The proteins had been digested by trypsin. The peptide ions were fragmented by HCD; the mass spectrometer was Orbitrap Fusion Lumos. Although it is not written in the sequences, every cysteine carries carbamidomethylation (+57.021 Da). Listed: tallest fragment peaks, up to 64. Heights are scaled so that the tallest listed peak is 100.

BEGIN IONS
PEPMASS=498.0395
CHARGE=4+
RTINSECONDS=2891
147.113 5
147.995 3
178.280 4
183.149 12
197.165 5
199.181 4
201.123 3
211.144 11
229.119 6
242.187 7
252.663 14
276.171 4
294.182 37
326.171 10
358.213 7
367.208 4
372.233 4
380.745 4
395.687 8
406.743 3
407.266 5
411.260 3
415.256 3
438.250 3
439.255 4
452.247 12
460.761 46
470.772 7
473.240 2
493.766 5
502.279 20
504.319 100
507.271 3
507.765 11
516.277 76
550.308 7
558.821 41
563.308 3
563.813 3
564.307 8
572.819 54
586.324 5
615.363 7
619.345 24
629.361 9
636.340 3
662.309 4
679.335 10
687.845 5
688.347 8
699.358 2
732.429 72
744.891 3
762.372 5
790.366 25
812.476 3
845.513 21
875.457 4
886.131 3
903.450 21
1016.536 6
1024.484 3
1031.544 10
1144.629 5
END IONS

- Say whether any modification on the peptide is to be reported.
  No, there is none to report.

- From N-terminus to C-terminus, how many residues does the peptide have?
  Its length is 16 residues.

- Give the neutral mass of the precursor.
  Result 1988.129 Da; calc: (m/z − 1.00728) × 4.

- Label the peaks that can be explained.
  147.11 [y_1] | 294.18 [y_2] | 407.27 [y_3] | 504.32 [y_4] | 252.66 [y_4++] | 619.35 [y_5] | 732.43 [y_6] | 845.51 [y_7] | 242.19 [b_2] | 372.23 [b_6++] | 452.25 [b_7++] | 1031.54 [b_8] | 516.28 [b_8++] | 1144.63 [b_9] | 572.82 [b_9++] | 629.36 [b_10++] | 276.17 [y_2-H2O] | 507.27 [b_8-H2O++] | 507.77 [b_8-NH3++] | 563.81 [b_9-H2O++] | 564.31 [b_9-NH3++] | 183.15 [int LP-CO] | 201.12 [int LD-CO] | 211.14 [int LP] | 229.12 [int LD] | 326.17 [int LDP] | 358.21 [int PIF] | 439.26 [int ILDP] | 473.24 [int DPIF] | 502.28 [int PRTF] | 662.31 [int PRTFC] | 790.37 [int PRTFCQ]

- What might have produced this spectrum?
  KLPRTFCQLILDPIFK (firm, 99%)

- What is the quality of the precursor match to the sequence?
  The error is +0.4 ppm, given a calculated m/z of 498.0393.

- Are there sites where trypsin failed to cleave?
  2 skipped, after K1 and R4.

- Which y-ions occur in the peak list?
  y1, y2, y3, y4, y5, y6 and y7.

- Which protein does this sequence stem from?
  Elongation factor 2 (EEF2, P13639, Homo sapiens), residues 284 to 299; it is shared, with other genes numbering 1.